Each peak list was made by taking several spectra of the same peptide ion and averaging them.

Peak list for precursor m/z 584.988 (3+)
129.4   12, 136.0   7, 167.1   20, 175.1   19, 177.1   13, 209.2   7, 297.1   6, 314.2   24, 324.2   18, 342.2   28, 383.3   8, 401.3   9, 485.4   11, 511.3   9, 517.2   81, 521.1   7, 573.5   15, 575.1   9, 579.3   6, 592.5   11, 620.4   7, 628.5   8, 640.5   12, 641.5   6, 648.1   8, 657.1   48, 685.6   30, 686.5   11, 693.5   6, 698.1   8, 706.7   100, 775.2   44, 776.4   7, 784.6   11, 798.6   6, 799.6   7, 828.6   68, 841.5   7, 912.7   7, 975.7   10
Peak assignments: 175.1 is y(1) +R, 401.3 is y(3) +LI, 628.5 is y(5) +NI, 685.6 is y(6) +G, 784.6 is y(7) +V, 912.7 is y(8) +Q, 592.5 is y(10)²⁺ +RD, 657.1 is y(11)²⁺ +E, 706.7 is y(12)²⁺ +V, 775.2 is y(13)²⁺ +H, 517.2 is y(13)³⁺, 342.2 is b(3) +GFH, 841.5 is b(7), 485.4 is b(8)²⁺ +Q, 620.4 is b(11)²⁺ +VGN, 383.3 is y(3)-H2O, 648.1 is y(11)-H2O²⁺, 177.1 is a(2), 314.2 is a(3), 324.2 is b(3)-H2O or b(8)³⁺, 511.3 is y(13)-H2O³⁺ or y(13)-NH3³⁺, 579.3 is prec-H2O³⁺, 686.5 is y(6)+i
Suggested sequence: GFHVERDQVGNILIR
Probability: 99%
Modifications: none
Elemental formula: C77H125N25O22
Calculated mass: 1751.9431 Da
Explained intensity: 71%

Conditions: The specimen is from Zea mays. Fragmented by HCD. Fragments were measured at unit resolution, so match them within 0.5 m/z.